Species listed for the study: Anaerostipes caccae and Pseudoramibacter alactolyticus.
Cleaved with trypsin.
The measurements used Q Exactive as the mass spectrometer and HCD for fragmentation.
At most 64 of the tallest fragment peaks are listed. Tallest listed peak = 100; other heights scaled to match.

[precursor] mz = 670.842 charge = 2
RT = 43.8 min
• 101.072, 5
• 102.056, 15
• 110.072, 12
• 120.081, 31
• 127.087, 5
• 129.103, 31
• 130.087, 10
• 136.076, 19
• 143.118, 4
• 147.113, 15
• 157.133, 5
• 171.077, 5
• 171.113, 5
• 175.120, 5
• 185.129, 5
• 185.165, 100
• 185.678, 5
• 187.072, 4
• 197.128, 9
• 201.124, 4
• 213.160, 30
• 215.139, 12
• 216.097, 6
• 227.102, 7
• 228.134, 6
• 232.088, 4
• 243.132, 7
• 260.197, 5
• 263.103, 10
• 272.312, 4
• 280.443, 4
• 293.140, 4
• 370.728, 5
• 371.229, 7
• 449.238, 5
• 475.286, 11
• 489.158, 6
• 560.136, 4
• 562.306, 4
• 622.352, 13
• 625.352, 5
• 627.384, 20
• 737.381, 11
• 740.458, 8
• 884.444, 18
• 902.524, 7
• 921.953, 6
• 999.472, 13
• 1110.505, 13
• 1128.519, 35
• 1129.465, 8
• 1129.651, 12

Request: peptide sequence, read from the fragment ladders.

The precursor m/z of 670.842 at charge 2+ translates to a neutral mass of 1339.669 Da.

y ions in order from the C-terminus, measured from water plus a proton (19.018):
y1 147.113: +128.095 = K
y2 260.197: +113.084 = L/I
y4 475.286: +215.089 = a gap, perhaps N + T, or Q + S
y5 622.352: +147.066 = F
y6 737.381: +115.029 = D
y7 884.444: +147.063 = F
y8 999.472: +115.028 = D
y9 1128.519: +129.047 = E
What remains between the final y ion and the whole peptide (MH+)? 212.16 = a gap, perhaps L/I + V

What the steps support is [212.16 Da]EDFDF[215.089 Da]LK; they leave the rest open. Read L as L or I.

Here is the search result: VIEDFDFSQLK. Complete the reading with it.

VI weighs 212.152, for the gap of 212.16.
SQ weighs 215.091, for the gap of 215.089.
Total: 1339.666 Da calculated, 1339.669 Da from the precursor.

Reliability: confident, 99%
Ion assignments:
- imm. Q, 101.072
- imm. E, 102.056
- imm. F, 120.081
- y1-H2O+, 129.103
- y1-NH3+, 130.087
- y1+, 147.113
- a2+, 185.165
- b2+, 213.160
- internal IE-CO, 215.139
- internal SQ, 216.097
- internal IE, 243.132
- y2+, 260.197
- internal DF, 263.103
- y3-NH3+, 371.229
- y4+, 475.286
- y5+, 622.352
- y6+, 737.381
- y7+, 884.444
- y8+, 999.472
- y9-H2O+, 1110.505
- y9+, 1128.519